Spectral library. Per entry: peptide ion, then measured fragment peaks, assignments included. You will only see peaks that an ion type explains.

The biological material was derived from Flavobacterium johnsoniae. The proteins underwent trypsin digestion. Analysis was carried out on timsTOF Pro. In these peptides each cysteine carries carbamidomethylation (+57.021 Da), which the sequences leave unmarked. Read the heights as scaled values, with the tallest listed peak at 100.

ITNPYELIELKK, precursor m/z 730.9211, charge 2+
311.1710=13 = b3-H2O
499.3200=3 = y4-H2O
517.3290=10 = y4
589.2900=4 = b5
614.8480=2 = y10-H2O++
615.3450=5 = y10-NH3++
630.4210=12 = y5
743.5100=3 = y6
831.4220=5 = b7
872.5400=9 = y7
1132.6650=73 = y9
1246.7000=100 = y10
1330.7250=6 = y11-NH3
1347.7280=27 = y11
1460.8330=77 = prec
Probability correct: 99%

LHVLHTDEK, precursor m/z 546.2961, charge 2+
223.1560=2 = a2
251.1500=31 = b2
276.1560=5 = y2
322.2230=2 = a3
332.2030=2 = b3-H2O
350.2200=38 = b3
354.1410=6 = internal HTD
391.1890=2 = y3
399.7160=1 = b7-H2O++
408.7290=1 = b7++
463.3070=1 = b4
467.2270=12 = internal LHTD
473.2440=12 = b8++
480.7520=6 = y8-H2O++
481.2490=14 = y8-NH3++
487.2770=2 = internal HVLH
492.2310=24 = y4
537.7870=1 = prec-NH3++
600.3670=3 = b5
611.2830=9 = y5-H2O
629.2880=36 = y5
724.3590=9 = y6-H2O
742.3770=55 = y6
798.4350=8 = b7-H2O
816.4400=20 = b7
823.4370=15 = y7-H2O
841.4410=93 = y7
945.4770=9 = b8
1091.5840=100 = prec
Probability correct: 99%

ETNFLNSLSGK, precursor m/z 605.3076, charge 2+
213.0870=4 = b2-H2O
231.0970=3 = b2
262.1200=7 = internal NF
291.1670=15 = y3
327.1300=26 = b3-H2O
345.1420=7 = b3
386.2350=2 = y4-H2O
402.1990=3 = internal NSLS
404.2490=13 = y4
464.2150=7 = a4
474.2000=26 = b4-H2O
490.2620=2 = y9++
491.2850=34 = y5
492.2080=7 = b4
588.2990=26 = y6-NH3
700.4000=5 = y7-H2O
701.3820=12 = y7-NH3
718.4120=100 = y7
788.3580=6 = b7-H2O
848.4620=3 = y8-NH3
865.4760=46 = y8
962.5100=7 = y9-NH3
979.5250=44 = y9
988.4750=2 = b9-H2O
1062.5699=4 = y10-H2O
1080.5560=9 = y10
Probability correct: 99%

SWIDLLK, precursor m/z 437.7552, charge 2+
246.1270=13 = a2
260.1970=6 = y2
342.2000=19 = internal IDL
373.2780=12 = y3
488.3090=39 = y4
583.3750=2 = y5-H2O
601.3920=100 = y5
615.3160=3 = b5
787.4790=14 = y6
Probability correct: 99%